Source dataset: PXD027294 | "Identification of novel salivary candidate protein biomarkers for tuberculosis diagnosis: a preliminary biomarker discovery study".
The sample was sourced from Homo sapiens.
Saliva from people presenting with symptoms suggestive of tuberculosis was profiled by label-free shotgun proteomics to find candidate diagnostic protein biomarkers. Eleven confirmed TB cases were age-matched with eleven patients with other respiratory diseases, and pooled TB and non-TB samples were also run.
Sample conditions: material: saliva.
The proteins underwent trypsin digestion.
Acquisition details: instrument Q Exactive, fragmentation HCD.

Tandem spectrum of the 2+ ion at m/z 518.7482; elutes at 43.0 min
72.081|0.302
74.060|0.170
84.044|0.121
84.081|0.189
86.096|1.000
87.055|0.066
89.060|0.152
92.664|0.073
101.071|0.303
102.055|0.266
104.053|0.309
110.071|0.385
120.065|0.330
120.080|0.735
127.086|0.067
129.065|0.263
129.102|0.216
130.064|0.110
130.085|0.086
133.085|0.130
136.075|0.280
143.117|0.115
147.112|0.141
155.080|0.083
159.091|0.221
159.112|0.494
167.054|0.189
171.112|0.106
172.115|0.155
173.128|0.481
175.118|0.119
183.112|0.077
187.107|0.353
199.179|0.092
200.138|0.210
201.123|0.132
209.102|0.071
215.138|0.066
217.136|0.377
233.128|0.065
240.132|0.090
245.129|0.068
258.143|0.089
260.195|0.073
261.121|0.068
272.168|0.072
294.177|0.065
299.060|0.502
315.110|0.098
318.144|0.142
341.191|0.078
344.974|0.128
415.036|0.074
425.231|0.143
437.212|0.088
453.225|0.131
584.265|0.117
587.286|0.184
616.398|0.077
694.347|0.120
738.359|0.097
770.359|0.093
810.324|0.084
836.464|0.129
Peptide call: MAHLMMFR - 90%
Chemical formula: C45H73N13O9S3 | Theoretical neutral mass: 1035.4816 Da | Error: +0.2 ppm | Bond coverage: 3 of 7 | From protein: Zinc finger protein 790 (ZNF790, Q6PG37) | Residues: 1-8
Interpreted peaks: {"86.096": "immonium L/I", "104.053": "immonium M", "110.071": "immonium H", "120.080": "immonium F", "175.118": "y1", "425.231": "a4", "453.225": "b4", "584.265": "b5"}